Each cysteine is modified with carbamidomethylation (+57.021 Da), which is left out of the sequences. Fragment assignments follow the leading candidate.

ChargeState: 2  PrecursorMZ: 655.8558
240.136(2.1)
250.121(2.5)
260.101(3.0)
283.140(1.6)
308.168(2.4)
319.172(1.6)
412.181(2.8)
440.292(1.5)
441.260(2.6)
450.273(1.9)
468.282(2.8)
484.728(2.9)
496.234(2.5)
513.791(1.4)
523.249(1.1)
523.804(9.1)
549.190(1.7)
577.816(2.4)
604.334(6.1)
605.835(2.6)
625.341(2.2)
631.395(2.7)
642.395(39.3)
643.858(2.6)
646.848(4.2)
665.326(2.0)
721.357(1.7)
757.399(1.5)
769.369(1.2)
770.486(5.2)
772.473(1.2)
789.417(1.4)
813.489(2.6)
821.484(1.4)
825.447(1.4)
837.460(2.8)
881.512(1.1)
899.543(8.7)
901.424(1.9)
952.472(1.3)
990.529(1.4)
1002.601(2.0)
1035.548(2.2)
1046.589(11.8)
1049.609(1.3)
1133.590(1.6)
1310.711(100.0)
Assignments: 319.172 = y3, 412.181 = b3, 441.260 = y8-H2O++, 450.273 = y8++, 468.282 = int. EKPL, 523.804 = y9++, 642.395 = y6, 646.848 = precursor-H2O++, 770.486 = y7, 881.512 = y8-H2O, 899.543 = y8, 1046.589 = y9, 1310.711 = precursor
ID: TYFEKPLLGSR 99%
PTMs: none
Theoretical neutral mass: 1309.7030 Da
Mass error: -4.6 ppm
Source protein: PKD domain containing protein (Fjoh_1123, A5FKW5)
Position in protein: 106-116
Organism: Flavobacterium johnsoniae
Residues the ladder does not order: T1-Y2, P6-L8, G9-R11

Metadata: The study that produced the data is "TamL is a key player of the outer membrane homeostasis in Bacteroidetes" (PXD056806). Material from Flavobacterium johnsoniae was analysed. Experimental condition: medium: CYE medium. Cleavage enzyme: trypsin. Analysis was carried out on timsTOF Pro.